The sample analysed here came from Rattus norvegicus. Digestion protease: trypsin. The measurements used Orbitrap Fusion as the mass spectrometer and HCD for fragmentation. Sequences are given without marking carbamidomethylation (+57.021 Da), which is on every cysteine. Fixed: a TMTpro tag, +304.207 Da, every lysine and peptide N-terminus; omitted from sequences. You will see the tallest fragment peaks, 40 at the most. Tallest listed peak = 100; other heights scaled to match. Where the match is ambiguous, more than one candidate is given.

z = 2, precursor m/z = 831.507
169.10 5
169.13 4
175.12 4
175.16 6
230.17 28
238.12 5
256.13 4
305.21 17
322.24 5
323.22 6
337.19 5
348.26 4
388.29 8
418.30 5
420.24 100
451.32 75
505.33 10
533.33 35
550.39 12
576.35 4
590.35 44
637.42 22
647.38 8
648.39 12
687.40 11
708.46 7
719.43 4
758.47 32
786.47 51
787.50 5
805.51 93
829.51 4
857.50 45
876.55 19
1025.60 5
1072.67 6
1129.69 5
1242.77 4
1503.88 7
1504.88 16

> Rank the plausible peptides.
DLGPVAPASVK (very high, 99%)

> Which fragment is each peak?
420.24 -> b1, 805.51 -> y5, 451.32 -> y1, 786.47 -> b5, 857.50 -> b6, 590.35 -> b3, 533.33 -> b2, 758.47 -> a5, 637.42 -> y3, 876.55 -> y6, 305.21 -> cleaved tag, 550.39 -> y2, 687.40 -> b4, 505.33 -> a2, 708.46 -> y4, 1072.67 -> y8, 238.12 -> internal-PAS-H2O, 1129.69 -> y9, 169.10 -> internal-AP, 1025.60 -> b8, 787.50 -> y5-H2O, 829.51 -> a6, 256.13 -> internal-PAS, 1242.77 -> y10

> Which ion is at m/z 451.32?
Assignment for m/z 451.32: y1, i.e. the last residue (K), charge 1+.

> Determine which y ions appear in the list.
y1, y2, y3, y4, y5, y6, y8, y9 and y10.

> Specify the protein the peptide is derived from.
Microtubule-associated protein 6 (Map6, Q63560), residues 701 to 711.